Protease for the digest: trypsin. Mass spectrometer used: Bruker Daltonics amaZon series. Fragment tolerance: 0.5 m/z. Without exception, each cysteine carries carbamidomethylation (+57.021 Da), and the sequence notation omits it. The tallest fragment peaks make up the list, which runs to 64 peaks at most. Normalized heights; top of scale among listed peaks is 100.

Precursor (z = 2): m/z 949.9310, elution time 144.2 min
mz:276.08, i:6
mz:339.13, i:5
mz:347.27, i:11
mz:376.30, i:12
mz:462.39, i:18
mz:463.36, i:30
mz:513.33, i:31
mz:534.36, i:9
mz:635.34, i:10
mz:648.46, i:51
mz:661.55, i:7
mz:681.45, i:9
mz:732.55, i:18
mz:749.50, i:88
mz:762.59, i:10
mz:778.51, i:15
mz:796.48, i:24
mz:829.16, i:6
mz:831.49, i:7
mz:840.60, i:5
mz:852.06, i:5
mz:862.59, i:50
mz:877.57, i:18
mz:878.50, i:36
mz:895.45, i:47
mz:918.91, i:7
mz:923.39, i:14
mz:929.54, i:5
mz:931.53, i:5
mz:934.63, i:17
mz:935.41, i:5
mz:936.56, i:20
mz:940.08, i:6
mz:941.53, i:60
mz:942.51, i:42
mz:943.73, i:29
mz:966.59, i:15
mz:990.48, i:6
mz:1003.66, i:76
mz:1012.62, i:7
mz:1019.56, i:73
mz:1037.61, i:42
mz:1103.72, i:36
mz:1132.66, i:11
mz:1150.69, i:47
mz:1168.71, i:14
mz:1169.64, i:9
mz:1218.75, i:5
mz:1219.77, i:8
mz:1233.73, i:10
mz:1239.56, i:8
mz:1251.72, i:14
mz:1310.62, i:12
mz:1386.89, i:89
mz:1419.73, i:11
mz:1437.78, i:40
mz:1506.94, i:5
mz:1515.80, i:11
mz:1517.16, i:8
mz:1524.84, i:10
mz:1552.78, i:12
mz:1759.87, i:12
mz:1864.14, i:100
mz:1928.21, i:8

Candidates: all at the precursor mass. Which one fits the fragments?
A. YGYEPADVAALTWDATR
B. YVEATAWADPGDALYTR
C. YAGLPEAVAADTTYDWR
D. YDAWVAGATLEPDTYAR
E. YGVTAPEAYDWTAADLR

Option A: YGYEPADVAALTWDATR. Compare the matched b and y ions: 20 for A, 3 for B, 1 for C, 2 for D and 1 for E.

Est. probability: 99%
Identified fragments: 347.27 y3; 462.39 y4; 513.33 b4; 648.46 y5; 681.45 b6; 732.55 y6-NH3; 749.50 y6; 778.51 b7-H2O; 796.48 b7; 862.59 y7; 877.57 b8-H2O; 895.45 b8; 966.59 b9; 1019.56 b10-H2O; 1037.61 b10; 1103.72 y10; 1132.66 b11-H2O; 1150.69 b11; 1218.75 y11; 1233.73 b12-H2O; 1251.72 b12; 1386.89 y13; 1419.73 b13-H2O; 1437.78 b13; 1515.80 y14; 1524.84 a14; 1552.78 b14